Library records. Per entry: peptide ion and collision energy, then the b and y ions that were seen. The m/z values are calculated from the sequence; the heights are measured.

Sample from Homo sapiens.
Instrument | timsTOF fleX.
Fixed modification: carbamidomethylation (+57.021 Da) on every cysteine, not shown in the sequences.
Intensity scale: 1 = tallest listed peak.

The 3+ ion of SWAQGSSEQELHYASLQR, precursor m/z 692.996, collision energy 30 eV
874.453: 1.00 [y7]
274.119: 0.98 [b2]
802.887: 0.77 [y14 2+]
473.214: 0.76 [b4]
902.435: 0.74 [y16 2+]
866.916: 0.46 [y15 2+]
774.376: 0.12 [y13 2+]

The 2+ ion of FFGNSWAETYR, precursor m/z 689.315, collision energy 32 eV
639.310: 1.00 [y5]
1026.464: 0.57 [y8]
338.182: 0.50 [y2]
912.421: 0.45 [y7]
825.389: 0.38 [y6]
295.144: 0.35 [b2]
568.273: 0.29 [y4]
439.230: 0.28 [y3]
1230.554: 0.28 [y10]
1083.485: 0.28 [y9]
466.208: 0.25 [b4]
553.241: 0.20 [b5]
810.357: 0.15 [b7]
939.400: 0.14 [b8]

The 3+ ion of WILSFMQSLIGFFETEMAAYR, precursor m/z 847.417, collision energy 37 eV
409.219: 1.00 [y3]
611.297: 0.99 [y5]
1117.498: 0.79 [y9]
740.340: 0.78 [y6]
841.387: 0.60 [y7]
1276.676: 0.59 [b11]
300.171: 0.58 [b2]
1321.588: 0.54 [y11]
970.430: 0.48 [y8]
1106.570: 0.44 [b9]
413.255: 0.38 [b3]
1219.654: 0.15 [b10]
717.840: 0.10 [y12 2+]